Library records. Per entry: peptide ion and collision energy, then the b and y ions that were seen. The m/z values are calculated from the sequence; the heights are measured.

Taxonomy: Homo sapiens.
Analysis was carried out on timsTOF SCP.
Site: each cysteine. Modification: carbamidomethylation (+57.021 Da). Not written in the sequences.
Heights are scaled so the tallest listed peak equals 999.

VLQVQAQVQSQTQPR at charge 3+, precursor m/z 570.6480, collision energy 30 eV
272.1717 388 y2
341.2183 462 b3
400.2303 430 y3
440.2867 494 b4
501.2780 462 y4
568.3453 595 b5
629.3365 377 y5
639.3824 574 b6
716.3686 999 y6
767.4410 452 b7
844.4272 526 y7
866.5095 181 b8
943.4955 537 y8
1142.5913 234 y10

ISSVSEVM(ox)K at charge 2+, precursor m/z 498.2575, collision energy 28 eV
288.1554 515 b3
294.1482 525 y2
387.2238 338 b4
393.2166 557 y3
474.2558 364 b5
522.2592 370 y4
603.2985 489 b6
609.2913 911 y5
708.3597 442 y6
795.3917 999 y7
882.4237 791 y8

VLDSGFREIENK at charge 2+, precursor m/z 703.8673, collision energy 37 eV
213.1598 767 b2
261.1557 870 y2
328.1867 303 b3
390.1983 374 y3
415.2187 297 b4
472.2402 367 b5
503.2824 574 y4
632.3250 999 y5
775.4097 297 b7
788.4261 625 y6
904.4523 516 b8
935.4945 342 y7
992.5160 567 y8
1017.5364 696 b9
1079.5480 226 y9
1146.5790 445 b10
1194.5750 496 y10
1260.6219 354 b11
1307.6591 393 y11

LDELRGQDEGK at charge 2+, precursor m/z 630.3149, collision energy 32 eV
333.1768 641 y3
448.2038 760 y4
576.2624 513 y5
633.2839 623 y6
789.3849 999 y7
812.4261 174 b7
902.4690 907 y8
927.4531 641 b8
1056.4956 403 b9
1113.5171 898 b10
1146.5386 330 y10

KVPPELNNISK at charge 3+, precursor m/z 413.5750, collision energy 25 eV
276.1630 999 b5^2+
288.1610 760 y5^2+
325.2234 685 b3
332.7050 873 b6^2+
422.2762 591 b4
551.3188 754 b5
575.3148 603 y5
664.4028 584 b6
892.4887 459 b8

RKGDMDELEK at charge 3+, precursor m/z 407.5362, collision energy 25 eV
276.1554 365 y2
294.6497 774 b5^2+
342.2248 161 b3
352.1632 768 b6^2+
389.2395 564 y3
416.6845 999 b7^2+
457.2518 467 b4
473.2266 677 b8^2+
518.2820 919 y4
588.2922 478 b5
633.3090 763 y5
703.3192 612 b6
764.3495 440 y6
832.3618 623 b7
879.3764 247 y7
936.3979 311 y8

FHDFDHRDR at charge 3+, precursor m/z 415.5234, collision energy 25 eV
285.1346 475 b2
292.1566 939 y4^2+
349.6701 673 y5^2+
400.1616 784 b3
423.2043 999 y6^2+
480.7177 756 y7^2+
549.2472 739 y8^2+
583.3059 381 y4
662.2569 271 b5
698.3329 326 y5
845.4012 381 y6

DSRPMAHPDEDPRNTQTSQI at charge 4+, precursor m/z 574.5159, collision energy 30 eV
260.1605 693 y2
398.1819 965 b7^2+
446.7083 673 b8^2+
504.2218 741 b9^2+
568.7431 686 b10^2+
587.2606 727 b5
626.2566 999 b11^2+
658.2977 775 b6
791.3894 652 y7
795.3566 258 b7
920.4182 394 y16^2+
924.4081 394 b16^2+
1018.4479 727 b18^2+

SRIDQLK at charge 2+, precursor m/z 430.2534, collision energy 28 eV
260.1969 294 y2
357.2245 256 b3
388.2554 253 y3
472.2514 740 b4
503.2824 204 y4
600.3100 999 b5
616.3665 234 y5
713.3940 389 b6
772.4676 182 y6

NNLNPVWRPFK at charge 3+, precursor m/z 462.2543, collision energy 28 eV
391.2340 714 y3
456.2201 999 b4
465.2714 901 y7^2+
522.2929 803 y8^2+
733.4144 500 y5
832.4828 508 y6
929.5356 464 y7

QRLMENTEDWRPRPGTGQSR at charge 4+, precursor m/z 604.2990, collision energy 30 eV
447.2310 278 y4
478.2570 529 y9^2+
529.2915 422 b4
605.3002 999 y6
658.3341 537 b5
702.3529 270 y7
706.8607 248 y12^2+
771.3820 477 y13^2+
772.3770 311 b6
856.9179 196 b13^2+
1002.4673 37 b8
1117.4943 141 b9

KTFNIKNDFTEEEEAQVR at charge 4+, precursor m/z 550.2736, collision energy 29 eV
402.2459 383 y3
473.2831 383 y4
481.2587 835 b8^2+
554.7929 630 b9^2+
602.3256 999 y5
604.3453 547 b5
731.3682 561 y6
732.4403 376 b6
734.3594 746 b12^2+
798.8807 240 b13^2+
860.4108 513 y7
863.4020 753 b14^2+
961.5101 226 b8